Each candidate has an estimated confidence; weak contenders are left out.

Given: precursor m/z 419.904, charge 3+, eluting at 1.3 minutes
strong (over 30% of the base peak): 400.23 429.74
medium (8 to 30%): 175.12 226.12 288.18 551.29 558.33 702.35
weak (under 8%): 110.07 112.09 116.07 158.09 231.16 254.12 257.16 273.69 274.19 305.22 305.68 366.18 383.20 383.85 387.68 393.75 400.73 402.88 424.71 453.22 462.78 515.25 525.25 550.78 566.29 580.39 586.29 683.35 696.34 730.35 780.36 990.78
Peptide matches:
- (+304.21)-RNPADPQR, 99%
Modifications: a TMTpro tag on the N-terminus
Chemical formula: C46[13C]7H89N17[15N]2O16
Matched intensity: 67%
Bond coverage: 6 of 7
Taxon: Homo sapiens
Order not fixed by the main ion series: P6-Q7
Peak annotations: 112.09 imm R-NH3, 158.09 y1-NH3, 175.12 y1, 226.12 PQ internal, 231.16 b1²⁺, 288.18 b2²⁺, 305.22 whole tag, 383.20 y3-NH3, 400.23 y3, 429.74 b5²⁺, 515.25 y4, 558.33 b2-NH3, 586.29 y5, 683.35 y6, 780.36 y7-NH3

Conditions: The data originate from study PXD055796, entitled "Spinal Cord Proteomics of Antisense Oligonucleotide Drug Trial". The sample was sourced from Homo sapiens. Conditions of this sample: run type: fraction series; material: spinal cord tissue; extract: high-pH reversed-phase peptide fraction; fraction: 54. Digestion protease: trypsin. Acquired on Orbitrap Astral with HCD.